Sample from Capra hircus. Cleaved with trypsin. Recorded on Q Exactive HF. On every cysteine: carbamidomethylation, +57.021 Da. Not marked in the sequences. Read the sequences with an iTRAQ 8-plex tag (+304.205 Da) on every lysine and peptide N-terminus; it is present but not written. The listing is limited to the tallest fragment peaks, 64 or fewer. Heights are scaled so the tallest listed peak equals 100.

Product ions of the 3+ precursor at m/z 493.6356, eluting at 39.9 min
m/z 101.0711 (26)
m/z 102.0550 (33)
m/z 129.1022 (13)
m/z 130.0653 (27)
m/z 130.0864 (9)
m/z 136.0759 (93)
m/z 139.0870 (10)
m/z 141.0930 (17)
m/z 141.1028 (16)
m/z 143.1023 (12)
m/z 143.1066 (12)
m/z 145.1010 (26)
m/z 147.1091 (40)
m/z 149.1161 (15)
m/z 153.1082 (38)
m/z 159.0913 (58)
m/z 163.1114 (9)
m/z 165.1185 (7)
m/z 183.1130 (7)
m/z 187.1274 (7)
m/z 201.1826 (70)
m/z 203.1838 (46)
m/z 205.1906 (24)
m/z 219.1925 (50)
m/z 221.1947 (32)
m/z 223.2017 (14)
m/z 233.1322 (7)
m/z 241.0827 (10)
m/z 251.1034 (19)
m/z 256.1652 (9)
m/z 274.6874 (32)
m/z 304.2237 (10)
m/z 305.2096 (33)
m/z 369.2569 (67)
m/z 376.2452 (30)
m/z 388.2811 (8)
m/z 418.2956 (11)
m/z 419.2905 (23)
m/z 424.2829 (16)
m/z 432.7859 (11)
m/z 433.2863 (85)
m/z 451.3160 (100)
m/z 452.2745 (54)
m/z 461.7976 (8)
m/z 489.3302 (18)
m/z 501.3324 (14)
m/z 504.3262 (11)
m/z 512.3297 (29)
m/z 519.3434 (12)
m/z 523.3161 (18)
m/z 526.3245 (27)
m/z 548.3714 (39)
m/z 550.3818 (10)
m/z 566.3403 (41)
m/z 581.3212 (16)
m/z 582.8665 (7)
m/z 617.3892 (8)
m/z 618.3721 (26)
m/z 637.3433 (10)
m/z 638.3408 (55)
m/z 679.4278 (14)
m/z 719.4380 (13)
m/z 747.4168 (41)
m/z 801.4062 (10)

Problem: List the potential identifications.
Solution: ALEELAPK, probability 98%

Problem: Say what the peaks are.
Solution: 102.0550 is immonium E, 274.6874 is y2++, 305.2096 is tag ion, 376.2452 is b1+, 451.3160 is y1+, 489.3302 is b2+, 548.3714 is y2+, 618.3721 is b3+, 747.4168 is b4+

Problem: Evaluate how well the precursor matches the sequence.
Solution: A theoretical m/z of 493.6395 puts the error at -7.8 ppm.

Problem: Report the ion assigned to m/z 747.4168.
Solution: mz=747.4168; ion=b4+; description=the first 4 residues (ALEE), charge 1+

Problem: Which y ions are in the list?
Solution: y1 and y2.